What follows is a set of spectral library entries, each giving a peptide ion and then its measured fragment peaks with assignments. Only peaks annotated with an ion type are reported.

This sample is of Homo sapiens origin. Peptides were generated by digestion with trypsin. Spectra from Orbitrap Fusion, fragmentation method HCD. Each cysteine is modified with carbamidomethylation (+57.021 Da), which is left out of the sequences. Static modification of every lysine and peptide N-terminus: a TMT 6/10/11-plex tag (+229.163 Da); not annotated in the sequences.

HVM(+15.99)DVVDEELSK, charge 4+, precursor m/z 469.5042
230.170	433	intact tag
307.172	75	b3++
364.682	234	b4++
367.229	115	b1
376.275	999	y1
405.211	112	b5-H2O++
414.216	74	b5++
463.306	273	y2
728.358	83	b4
ID confidence: very high, 99%

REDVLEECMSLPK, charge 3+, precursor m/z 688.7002
133.043	96	immonium C(cam)
230.170	227	intact tag
237.167	121	y2++
315.673	335	b3++
365.207	55	b4++
376.275	241	y1
421.749	63	b5++
473.328	999	y2
486.271	193	b6++
550.792	175	b7++
586.411	70	y3
630.339	111	b3
630.807	233	b8++
673.445	142	y4
712.386	46	b4-NH3
729.410	38	b4
730.836	111	b10-H2O++
739.845	74	b10++
804.483	57	y5
825.470	44	b5-NH3
842.497	39	b5
971.532	76	b6
1072.577	40	a7
1100.573	92	b7
ID confidence: very high, 99%

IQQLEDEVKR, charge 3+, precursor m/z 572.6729
158.093	73	y1-NH3
175.119	304	y1
230.170	999	intact tag
315.258	140	a1
316.226	118	y3++
343.255	201	b1
380.747	496	y4++
438.261	132	y5++
471.311	265	b2
515.347	101	y2-NH3
599.373	238	b3
678.875	96	y9-NH3++
687.382	117	y9++
712.455	73	b4
841.487	82	b5
956.519	195	b6
1085.557	69	b7
ID confidence: very high, 99%

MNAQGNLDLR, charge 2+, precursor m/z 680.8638
158.092	114	y1-NH3
175.118	377	y1
230.169	364	intact tag
271.176	104	y2-NH3
288.202	999	y2
333.215	82	a1
361.211	96	b1
475.253	131	b2
518.297	51	a3
546.289	85	b3
646.351	39	a4
672.355	32	p-NH3++
674.349	107	b4
687.375	38	y6
731.366	71	b5
815.433	30	y7
845.408	131	b6
886.471	45	y8
958.495	40	b7
1000.511	74	y9
1056.494	64	b8-NH3
1073.521	265	b8
ID confidence: very high, 99%